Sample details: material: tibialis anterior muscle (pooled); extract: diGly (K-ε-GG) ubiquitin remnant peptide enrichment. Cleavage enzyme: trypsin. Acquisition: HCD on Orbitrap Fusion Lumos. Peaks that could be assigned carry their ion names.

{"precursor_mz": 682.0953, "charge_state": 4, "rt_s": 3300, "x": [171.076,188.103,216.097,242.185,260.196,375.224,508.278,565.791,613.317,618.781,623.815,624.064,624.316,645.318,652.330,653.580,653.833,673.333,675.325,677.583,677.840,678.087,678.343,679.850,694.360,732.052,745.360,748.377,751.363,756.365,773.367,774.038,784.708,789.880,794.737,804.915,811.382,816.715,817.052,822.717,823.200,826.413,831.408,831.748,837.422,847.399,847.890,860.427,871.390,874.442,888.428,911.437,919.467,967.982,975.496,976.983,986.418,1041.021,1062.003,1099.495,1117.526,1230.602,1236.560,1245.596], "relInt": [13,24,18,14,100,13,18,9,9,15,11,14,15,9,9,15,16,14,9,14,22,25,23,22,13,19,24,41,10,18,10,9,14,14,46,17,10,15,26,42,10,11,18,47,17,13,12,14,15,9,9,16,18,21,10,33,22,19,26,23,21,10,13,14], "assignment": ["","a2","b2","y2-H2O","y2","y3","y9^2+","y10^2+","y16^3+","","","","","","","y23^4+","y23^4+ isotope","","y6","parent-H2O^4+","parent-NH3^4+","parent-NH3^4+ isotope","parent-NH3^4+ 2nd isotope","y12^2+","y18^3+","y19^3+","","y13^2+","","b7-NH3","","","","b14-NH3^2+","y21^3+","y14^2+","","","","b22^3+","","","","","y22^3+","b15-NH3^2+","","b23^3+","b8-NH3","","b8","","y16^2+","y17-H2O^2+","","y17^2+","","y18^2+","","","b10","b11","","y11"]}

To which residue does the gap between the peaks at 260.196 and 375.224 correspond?
The interval measures 115.028 and matches aspartate (D), residue mass 115.027.

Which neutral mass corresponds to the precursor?
2724.352 Da, calculated as (m/z − 1.00728) × 4.

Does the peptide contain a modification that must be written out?
The answer is no.

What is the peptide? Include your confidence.
NTQGMLKDTQLHLDDALRGQDDLK
Est. probability: 0.99